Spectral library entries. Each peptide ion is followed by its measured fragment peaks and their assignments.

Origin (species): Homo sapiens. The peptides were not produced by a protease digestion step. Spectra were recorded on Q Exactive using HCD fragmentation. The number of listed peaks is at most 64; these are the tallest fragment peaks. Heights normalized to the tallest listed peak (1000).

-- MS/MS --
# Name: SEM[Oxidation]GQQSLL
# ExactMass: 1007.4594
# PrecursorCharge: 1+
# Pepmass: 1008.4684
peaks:
72.082 (67)
73.066 (253)
75.045 (77)
84.082 (68)
86.097 (114) <Imm-L/I>
101.072 (49) <Imm-Q>
104.071 (55)
122.082 (48)
129.103 (146)
131.071 (71)
147.102 (1000)
149.081 (63)
187.072 (56)
203.128 (71)
221.138 (54)
226.155 (99)
333.122 (180) <int M[Oxidation]GQ>
364.116 (143) <b3>
401.179 (45) <int GQQS>
422.156 (45)
438.162 (146)
442.267 (62) <y4-H2O>
444.156 (46)
460.280 (62) <y4>
461.181 (134) <int M[Oxidation]GQQ>
512.193 (76)
513.814 (109)
527.358 (150)
531.186 (87) <b5-H2O>
535.245 (44)
547.815 (71)
548.317 (96)
548.817 (112)
549.195 (211) <b5>
549.322 (113)
551.284 (169)
566.225 (77)
574.311 (48)
583.349 (53)
586.803 (69)
587.308 (49)
613.260 (62) <b6-CH4SO>
659.242 (77) <b6-H2O>
660.232 (59) <b6-NH3>
677.255 (240) <b6>
725.383 (62)
731.303 (51)
746.270 (90) <b7-H2O>
764.286 (117) <b7>
792.399 (53) <y7>
795.359 (47)
813.368 (59) <b8-CH4SO>
841.357 (51)
842.338 (72)
849.382 (48)
859.360 (167) <b8-H2O>
860.346 (85) <b8-NH3>
877.372 (108) <b8>
891.447 (51)
927.520 (247)
989.517 (80)
990.501 (96)
991.470 (49)
1016.564 (177)
Probability: 99%